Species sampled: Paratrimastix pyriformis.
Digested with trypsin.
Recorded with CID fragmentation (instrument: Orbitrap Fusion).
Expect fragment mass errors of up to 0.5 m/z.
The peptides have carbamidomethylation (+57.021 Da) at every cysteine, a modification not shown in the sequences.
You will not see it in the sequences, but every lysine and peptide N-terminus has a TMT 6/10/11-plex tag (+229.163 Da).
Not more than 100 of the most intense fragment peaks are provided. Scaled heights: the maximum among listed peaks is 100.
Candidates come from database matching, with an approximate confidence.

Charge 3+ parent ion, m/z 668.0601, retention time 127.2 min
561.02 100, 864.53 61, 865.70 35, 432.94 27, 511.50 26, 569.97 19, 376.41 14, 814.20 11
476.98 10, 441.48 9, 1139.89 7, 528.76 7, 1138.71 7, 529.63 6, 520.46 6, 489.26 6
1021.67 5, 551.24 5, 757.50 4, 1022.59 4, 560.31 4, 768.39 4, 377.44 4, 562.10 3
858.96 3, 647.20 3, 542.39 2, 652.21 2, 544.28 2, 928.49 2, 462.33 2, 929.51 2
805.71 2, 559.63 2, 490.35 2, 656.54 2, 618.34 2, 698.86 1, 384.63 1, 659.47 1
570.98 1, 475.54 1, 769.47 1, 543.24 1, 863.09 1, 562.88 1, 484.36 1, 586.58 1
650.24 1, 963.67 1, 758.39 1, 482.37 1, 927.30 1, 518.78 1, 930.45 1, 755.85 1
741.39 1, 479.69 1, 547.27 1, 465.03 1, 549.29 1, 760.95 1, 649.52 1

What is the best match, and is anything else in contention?
AIQPELASVPDYLK [almost certain, 99%]

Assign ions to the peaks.
y1 (376.41); y1+i (377.44); y5^2 (432.94); b6^2 (441.48); b7^2 (476.98); y2 (489.26); y2+i (490.35); b8-18^2 (511.50); b8^2 (520.46); b3 (542.39); b9-18^2 or y8^2 (561.02); b9^2 (569.97); b12^2 (757.50); b5 (768.39); b5+i (769.47); b13^2 (814.20); y5 (864.53); y5+i (865.70); b8-18 (1021.67); b9 (1138.71)

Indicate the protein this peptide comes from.
RNA helicase (PAPYR_24, A0ABQ8UVD2), residues 762 to 775.

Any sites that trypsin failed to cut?
No.

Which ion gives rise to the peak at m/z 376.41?
For m/z 376.41, the assignment is y1: the last residue (K), charge 1+.